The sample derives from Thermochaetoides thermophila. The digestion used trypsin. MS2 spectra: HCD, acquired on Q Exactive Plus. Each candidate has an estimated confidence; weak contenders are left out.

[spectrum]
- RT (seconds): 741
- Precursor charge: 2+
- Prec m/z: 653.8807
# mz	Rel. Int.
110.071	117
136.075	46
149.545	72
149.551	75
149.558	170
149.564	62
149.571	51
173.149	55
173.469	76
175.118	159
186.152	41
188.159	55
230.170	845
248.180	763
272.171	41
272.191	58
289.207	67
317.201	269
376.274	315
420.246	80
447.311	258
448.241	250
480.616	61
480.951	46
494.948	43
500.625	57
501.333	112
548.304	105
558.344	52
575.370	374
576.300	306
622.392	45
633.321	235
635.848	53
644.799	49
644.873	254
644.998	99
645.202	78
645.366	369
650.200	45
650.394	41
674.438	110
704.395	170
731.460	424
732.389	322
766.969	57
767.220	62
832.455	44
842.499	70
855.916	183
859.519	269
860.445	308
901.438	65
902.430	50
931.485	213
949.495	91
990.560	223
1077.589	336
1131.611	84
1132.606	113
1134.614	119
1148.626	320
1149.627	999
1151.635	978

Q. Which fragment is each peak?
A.
376.274  y1 +K(tmt)
447.311  y2 +A
575.370  y3 +Q
674.438  y4 +V
731.460  y5 +G
859.519  y6 +Q
990.560  y7 +M
317.201  b1 +(tmt)-S
448.241  b2 +M
576.300  b3 +Q
633.321  b4 +G
732.389  b5 +V
860.445  b6 +Q
931.485  b7 +A
558.344  y3-NH3
842.499  y6-NH3
289.207  a1
420.246  a2
548.304  a3
704.395  a5
832.455  a6
644.873  prec-H2O 2+
645.366  prec-NH3 2+
230.170  tag ion

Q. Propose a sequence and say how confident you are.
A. (tmt)-SMQGVQAK(tmt) (0.99)

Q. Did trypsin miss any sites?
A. None.

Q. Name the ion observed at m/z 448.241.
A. The ion observed at m/z 448.241 is b2. It represents the first 2 residues (SM), charge 1+.

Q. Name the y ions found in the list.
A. y1, y2, y3, y4, y5, y6 and y7.